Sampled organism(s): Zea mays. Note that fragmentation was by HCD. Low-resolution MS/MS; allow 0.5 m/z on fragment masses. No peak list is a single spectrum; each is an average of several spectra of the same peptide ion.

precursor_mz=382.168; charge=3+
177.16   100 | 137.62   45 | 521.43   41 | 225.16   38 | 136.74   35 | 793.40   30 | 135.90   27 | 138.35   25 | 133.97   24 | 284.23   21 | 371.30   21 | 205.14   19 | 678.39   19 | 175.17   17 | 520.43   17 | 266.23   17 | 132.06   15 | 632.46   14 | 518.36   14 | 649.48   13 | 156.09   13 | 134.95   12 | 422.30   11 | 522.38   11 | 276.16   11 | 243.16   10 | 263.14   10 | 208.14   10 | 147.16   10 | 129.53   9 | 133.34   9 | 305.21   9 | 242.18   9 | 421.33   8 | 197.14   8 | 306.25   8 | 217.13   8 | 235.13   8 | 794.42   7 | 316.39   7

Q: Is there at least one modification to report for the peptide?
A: The answer is yes: carbamidomethylation on C5.

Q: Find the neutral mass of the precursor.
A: Neutral mass = 3 × (m/z − 1.00728) = 1143.482 Da.

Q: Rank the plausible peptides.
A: FGFDC[Carbamidomethyl]FSHK
Confidence in the match: 99%

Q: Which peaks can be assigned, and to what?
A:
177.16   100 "a2" | 137.62   45 "unknown" | 521.43   41 "unknown" | 225.16   38 "b4-H2O^2+" | 136.74   35 "unknown" | 793.40   30 "y6" | 135.90   27 "unknown" | 138.35   25 "unknown" | 133.97   24 "unknown" | 284.23   21 "y2" | 371.30   21 "y3" | 205.14   19 "b2" | 678.39   19 "y5" | 175.17   17 "unknown" | 520.43   17 "unknown" | 266.23   17 "y2-H2O" | 132.06   15 "unknown" | 632.46   14 "unknown" | 518.36   14 "y4" | 649.48   13 "unknown" | 156.09   13 "unknown" | 134.95   12 "unknown" | 422.30   11 "b7-H2O^2+" | 522.38   11 "unknown" | 276.16   11 "unknown" | 243.16   10 "unknown" | 263.14   10 "unknown" | 208.14   10 "unknown" | 147.16   10 "y1" | 129.53   9 "unknown" | 133.34   9 "unknown" | 305.21   9 "b5-H2O^2+" | 242.18   9 "unknown" | 421.33   8 "unknown" | 197.14   8 "unknown" | 306.25   8 "unknown" | 217.13   8 "unknown" | 235.13   8 "unknown" | 794.42   7 "y6 M+1" | 316.39   7 "unknown"